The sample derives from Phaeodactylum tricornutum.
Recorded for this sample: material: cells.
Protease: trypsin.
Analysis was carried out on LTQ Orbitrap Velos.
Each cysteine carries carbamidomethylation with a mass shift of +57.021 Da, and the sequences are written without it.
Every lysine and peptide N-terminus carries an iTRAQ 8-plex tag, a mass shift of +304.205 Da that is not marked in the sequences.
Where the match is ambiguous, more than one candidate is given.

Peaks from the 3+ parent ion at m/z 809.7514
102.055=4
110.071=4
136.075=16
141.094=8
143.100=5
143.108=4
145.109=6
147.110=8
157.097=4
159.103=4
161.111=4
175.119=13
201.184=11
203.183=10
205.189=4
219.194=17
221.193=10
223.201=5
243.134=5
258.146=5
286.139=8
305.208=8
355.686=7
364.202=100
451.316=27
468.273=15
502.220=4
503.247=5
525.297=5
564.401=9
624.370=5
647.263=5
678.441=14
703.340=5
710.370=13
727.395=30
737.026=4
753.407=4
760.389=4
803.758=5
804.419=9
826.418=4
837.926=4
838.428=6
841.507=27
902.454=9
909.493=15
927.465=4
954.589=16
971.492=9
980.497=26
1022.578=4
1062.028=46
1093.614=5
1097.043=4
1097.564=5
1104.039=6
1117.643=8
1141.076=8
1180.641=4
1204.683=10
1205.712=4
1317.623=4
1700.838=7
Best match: YGVEGVIASIEYDPNRNAR, confident, 99%
Chemical formula: C99[13C]7H167N30[15N]O34 | Theoretical neutral mass: 2426.2497 Da | Share of listed intensity explained: 50% | Protein: Large ribosomal subunit protein uL2c (rpl2, A0T0I1) | Position in protein: 72-90 | Taxon: Phaeodactylum tricornutum | Precursor neutral mass: 2426.232 Da
Peaks accounted for: 102.06 [imm E], 136.08 [imm Y], 157.10 [int. GV], 175.12 [y1], 243.13 [int. IE], 286.14 [int. GVE], 355.69 [y6-17(2+)], 364.20 [y6(2+)], 468.27 [b1], 503.25 [y8(2+)], 525.30 [b2], 624.37 [b3], 703.34 [y12(2+)], 710.37 [y6-17], 727.40 [y6], 753.41 [b4], 803.76 [p-18(3+)], 837.93 [y15(2+)], 838.43 [y15(2+) 13C], 902.45 [y16(2+)], 909.49 [b6], 971.49 [y18-18(2+)], 980.50 [y18(2+)], 1022.58 [b7], 1093.61 [b8], 1180.64 [b9], 1317.62 [y11-17], 1700.84 [b13]